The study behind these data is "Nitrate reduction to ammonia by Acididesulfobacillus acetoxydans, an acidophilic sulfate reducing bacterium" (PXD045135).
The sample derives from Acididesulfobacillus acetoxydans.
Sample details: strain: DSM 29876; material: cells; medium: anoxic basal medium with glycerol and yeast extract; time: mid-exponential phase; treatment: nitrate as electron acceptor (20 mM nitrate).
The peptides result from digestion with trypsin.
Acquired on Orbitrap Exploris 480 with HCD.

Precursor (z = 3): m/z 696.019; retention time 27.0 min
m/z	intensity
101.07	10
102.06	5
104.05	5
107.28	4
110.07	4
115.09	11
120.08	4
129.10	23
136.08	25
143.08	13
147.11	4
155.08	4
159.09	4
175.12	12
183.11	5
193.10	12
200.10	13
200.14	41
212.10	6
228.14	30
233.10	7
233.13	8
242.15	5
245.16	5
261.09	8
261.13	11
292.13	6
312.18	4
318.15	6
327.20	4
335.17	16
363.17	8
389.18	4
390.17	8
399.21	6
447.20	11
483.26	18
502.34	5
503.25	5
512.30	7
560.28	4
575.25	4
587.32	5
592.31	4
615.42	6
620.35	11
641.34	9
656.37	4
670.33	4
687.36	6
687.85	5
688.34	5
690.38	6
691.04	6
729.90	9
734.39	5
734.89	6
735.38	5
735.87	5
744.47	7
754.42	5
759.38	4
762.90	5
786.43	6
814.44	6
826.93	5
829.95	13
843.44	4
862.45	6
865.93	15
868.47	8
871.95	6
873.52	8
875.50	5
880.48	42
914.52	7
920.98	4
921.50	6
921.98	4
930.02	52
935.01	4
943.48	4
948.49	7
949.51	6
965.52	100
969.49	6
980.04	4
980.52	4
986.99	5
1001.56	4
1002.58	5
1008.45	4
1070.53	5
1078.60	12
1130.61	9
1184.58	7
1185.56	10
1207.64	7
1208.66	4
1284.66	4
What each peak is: 175.12 -> y1 +R | 399.21 -> y3 +HS | 512.30 -> y4 +L | 641.34 -> y5 +E | 754.42 -> y6 +I | 868.47 -> y7 +N | 965.52 -> y8 +P | 483.26 -> y8(2+) | 1078.60 -> y9 +I | 1207.64 -> y10 +E | 734.39 -> y12(2+) +PY | 762.90 -> y13(2+) +G | 826.93 -> y15(2+) +GA | 862.45 -> y16(2+) +A | 143.08 -> b2 +AA | 200.10 -> b3 +G | 363.17 -> b4 +Y | 1008.45 -> b11 | 948.49 -> y8-NH3 | 115.09 -> a2 | 335.17 -> a4 | 292.13 -> internal AGY | 318.15 -> internal GPY | 389.18 -> internal AGPY | 503.25 -> internal PYEI | 102.06 -> E immonium | 110.07 -> H immonium | 136.08 -> Y immonium | 734.89 -> y12(2+) M+1
Ranking: {"AAGYAGAGPYEIPNIELHSR": "firm"}
Modifications: none
Molecular formula: C93H140N26O29
Monoisotopic mass: 2085.0280 Da
Bonds covered: 15 of 19
From protein: 4-hydroxybenzoyl-CoA reductase subunit alpha (DEACI_1597, A0A8S0WN18)
Protein positions: 347-366
Neutral mass: 2085.035 Da
Residues the ladder does not order: G6-A7, P9-Y10, H18-S19